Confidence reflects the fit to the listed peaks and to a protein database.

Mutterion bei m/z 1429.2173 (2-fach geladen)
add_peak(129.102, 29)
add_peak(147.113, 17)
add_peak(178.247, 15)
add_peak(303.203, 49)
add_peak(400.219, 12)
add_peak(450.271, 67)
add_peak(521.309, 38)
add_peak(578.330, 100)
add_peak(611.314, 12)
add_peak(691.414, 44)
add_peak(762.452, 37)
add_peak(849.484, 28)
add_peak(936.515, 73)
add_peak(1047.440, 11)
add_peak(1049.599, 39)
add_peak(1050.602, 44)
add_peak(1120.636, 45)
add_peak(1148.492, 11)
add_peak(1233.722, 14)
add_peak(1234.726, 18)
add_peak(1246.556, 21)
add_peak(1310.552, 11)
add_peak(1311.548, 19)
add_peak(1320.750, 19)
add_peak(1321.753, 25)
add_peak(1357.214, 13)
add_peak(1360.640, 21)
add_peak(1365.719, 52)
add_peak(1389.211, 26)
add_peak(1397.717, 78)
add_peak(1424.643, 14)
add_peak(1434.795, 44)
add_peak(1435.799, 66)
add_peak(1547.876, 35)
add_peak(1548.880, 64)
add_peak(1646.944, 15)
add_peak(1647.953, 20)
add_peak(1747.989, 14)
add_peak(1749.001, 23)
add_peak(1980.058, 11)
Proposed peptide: VKGDQM[Oxidation]GM[Oxidation]C[Carbamidomethyl]ATVINSLALSSALGAFGVK [99%]
Modified residues: oxidation on M6, oxidation on M8 and carbamidomethylation on C9
Bonds covered: 18 of 27
Taxon: Prevotella intermedia
Neutral mass: 2856.420 Da
Order not fixed by the main ion series: V1-D4, Q5-A10, G26-V27
Marked peaks:
578.33 → y6+
936.52 → y10+
450.27 → y4+
1435.80 → y15+ 13C
1548.88 → y16+ 13C
303.20 → y3+
1120.64 → y12+
1434.80 → y15+
1050.60 → y11+ 13C
691.41 → y7+
1049.60 → y11+
521.31 → y5+
762.45 → y8+
1547.88 → y16+
129.10 → y1-H2O+
849.48 → y9+
1321.75 → y14+ 13C
1749.00 → y18+ 13C
1246.56 → b12-CH4SO+
1647.95 → y17+ 13C
1320.75 → y14+
1234.73 → y13+ 13C
147.11 → y1+
1646.94 → y17+
1233.72 → y13+
1747.99 → y18+
400.22 → b4+
611.31 → b6-CH4SO+
1310.55 → b12+

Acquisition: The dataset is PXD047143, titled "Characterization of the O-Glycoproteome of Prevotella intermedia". organism=Prevotella intermedia ATCC 25611 = DSM 20706. Sample details: strain: ATCC 25611. Enzymatic digestion was performed using trypsin. For these measurements the instrument was Orbitrap Fusion Lumos and fragmentation was done by HCD.